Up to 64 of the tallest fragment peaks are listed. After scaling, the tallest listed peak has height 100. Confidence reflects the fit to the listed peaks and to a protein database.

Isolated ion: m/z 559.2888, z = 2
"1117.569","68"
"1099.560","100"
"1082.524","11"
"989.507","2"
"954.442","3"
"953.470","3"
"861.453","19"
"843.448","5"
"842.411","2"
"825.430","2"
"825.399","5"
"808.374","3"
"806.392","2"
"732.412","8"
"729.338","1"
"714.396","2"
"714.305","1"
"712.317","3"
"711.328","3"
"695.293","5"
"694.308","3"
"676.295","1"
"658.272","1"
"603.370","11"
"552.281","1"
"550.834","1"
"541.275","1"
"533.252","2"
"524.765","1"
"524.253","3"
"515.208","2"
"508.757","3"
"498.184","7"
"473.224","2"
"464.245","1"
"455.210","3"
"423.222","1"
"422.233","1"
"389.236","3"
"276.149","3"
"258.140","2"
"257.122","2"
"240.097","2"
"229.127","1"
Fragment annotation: [(389.236, "y3 +IEK"), (603.370, "y4 +K(+86.04)"), (732.412, "y5 +E"), (861.453, "y6 +E"), (989.507, "y7 +Q"), (257.122, "b2 +QQ"), (515.208, "b4 +EE"), (729.338, "b5 +K(+86.04)"), (258.140, "y2-H2O"), (714.396, "y5-H2O"), (843.448, "y6-H2O"), (240.097, "b2-NH3"), (498.184, "b4-NH3"), (711.328, "b5-H2O"), (712.317, "b5-NH3"), (825.399, "b6-NH3"), (954.442, "b7-NH3"), (229.127, "a2"), (1117.569, "prec"), (455.210, "internal EEK(+86.04)-H2O"), (473.224, "internal EEK(+86.04)")]
Call: QQEEK(+86.04)IEK, strong
PTMs: hydroxyisobutyrylation on K5
Molecular formula: C47H80N12O19
Matched intensity: 50%
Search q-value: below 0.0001
From protein: Tubulin-specific chaperone A (Tbca, P48428)
Measured neutral mass: 1116.563 Da
Order taken from the database: I6-K8

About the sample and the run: Material from Mus musculus was analysed. Experimental condition: material: kidney. Enzyme: trypsin. The mass spectrometer used for acquisition was timsTOF Pro. The software merged each recognised isotope cluster into one peak at charge 1.